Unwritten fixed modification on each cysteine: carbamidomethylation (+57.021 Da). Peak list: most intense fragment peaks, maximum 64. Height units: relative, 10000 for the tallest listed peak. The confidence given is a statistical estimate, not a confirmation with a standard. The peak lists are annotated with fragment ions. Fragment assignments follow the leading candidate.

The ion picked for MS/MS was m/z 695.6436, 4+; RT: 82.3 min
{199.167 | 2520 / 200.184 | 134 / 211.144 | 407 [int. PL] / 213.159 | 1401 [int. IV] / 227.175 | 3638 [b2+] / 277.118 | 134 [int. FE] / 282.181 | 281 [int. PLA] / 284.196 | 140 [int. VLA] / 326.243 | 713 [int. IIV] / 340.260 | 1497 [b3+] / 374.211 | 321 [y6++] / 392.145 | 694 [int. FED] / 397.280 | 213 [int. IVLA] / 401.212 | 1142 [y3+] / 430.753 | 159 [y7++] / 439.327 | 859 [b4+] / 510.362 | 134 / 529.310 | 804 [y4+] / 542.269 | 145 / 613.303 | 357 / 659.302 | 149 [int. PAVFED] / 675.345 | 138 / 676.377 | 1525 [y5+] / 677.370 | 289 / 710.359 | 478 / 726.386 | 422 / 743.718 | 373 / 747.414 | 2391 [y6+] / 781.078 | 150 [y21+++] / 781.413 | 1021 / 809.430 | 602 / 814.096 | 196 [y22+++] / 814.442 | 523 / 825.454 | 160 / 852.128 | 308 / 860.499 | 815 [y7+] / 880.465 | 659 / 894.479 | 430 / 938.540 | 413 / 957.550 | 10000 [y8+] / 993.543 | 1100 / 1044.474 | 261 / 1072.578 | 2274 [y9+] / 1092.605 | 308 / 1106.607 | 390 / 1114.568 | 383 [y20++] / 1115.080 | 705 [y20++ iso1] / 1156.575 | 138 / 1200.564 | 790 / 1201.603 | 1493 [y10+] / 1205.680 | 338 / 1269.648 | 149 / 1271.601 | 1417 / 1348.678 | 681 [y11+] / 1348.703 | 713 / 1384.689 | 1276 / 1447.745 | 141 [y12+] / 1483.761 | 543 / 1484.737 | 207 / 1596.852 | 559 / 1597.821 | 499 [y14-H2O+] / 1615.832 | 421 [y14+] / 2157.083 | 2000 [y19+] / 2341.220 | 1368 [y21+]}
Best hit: LIIVLAGVNRDPAVFEDPLAFKPER (confidence 0.99)
Modifications: none
Calculated mass: 2778.5432 Da
Explained intensity: 68%
Backbone bonds with an ion: 16 of 24
Protein match: Cytochrome P450 (SMACR_07680, A0A8S8ZZI7)
Organism: Sordaria macrospora
Order not fixed by the main ion series: G7-D11, P12-A13, P23-R25

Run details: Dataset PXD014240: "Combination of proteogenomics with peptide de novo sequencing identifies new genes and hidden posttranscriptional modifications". The material is from Sordaria macrospora. Digest: trypsin.